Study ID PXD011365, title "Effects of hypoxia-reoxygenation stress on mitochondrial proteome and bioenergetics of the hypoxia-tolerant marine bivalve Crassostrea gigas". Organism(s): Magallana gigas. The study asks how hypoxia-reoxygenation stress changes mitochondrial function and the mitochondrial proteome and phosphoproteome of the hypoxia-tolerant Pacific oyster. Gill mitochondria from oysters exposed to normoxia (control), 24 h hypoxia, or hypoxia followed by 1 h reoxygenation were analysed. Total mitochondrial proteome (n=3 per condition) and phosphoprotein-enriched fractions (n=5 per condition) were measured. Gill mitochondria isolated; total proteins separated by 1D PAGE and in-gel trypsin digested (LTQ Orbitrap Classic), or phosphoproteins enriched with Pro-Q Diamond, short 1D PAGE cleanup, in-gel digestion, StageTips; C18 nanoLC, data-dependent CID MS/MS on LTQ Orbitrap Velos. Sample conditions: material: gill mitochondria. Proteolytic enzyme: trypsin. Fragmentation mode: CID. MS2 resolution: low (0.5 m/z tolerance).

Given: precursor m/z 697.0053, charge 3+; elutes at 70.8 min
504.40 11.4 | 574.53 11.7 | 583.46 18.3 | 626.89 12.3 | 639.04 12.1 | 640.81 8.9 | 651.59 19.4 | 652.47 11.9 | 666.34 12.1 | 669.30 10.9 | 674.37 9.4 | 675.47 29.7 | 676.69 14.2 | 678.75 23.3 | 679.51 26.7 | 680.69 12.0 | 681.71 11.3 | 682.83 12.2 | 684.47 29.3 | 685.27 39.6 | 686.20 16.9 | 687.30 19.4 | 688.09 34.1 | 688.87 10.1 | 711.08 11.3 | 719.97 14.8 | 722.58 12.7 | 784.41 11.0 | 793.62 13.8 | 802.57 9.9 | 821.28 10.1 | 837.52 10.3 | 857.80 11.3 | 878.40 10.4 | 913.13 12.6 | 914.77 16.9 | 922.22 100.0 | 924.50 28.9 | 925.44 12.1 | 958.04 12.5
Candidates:
- VFSDGDRAGFISDAFELSR 0.99
Mods: none
Formula: C92H137N25O31
Calculated mass: 2087.9912 Da
Error: +1.4 ppm
Matched intensity: 45%
Bond coverage: 9 of 18
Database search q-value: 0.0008
Taxon: Magallana gigas
Order not shown by the fragments: V1-F2, S3-D4, G5-I11, E16-L17
Fragment annotation: 922.22 = y(17)(2+), 684.47 = b(13)(2+), 924.50 = y(8), 651.59 = y(5), 583.46 = b(11)(2+), 914.77 = b(17)(2+), 719.97 = b(14)(2+), 793.62 = b(15)(2+), 722.58 = y(6), 958.04 = b(18)(2+), 626.89 = b(12)(2+), 925.44 = y(8)+i, 504.40 = y(4), 837.52 = y(7), 821.28 = y(15)(2+)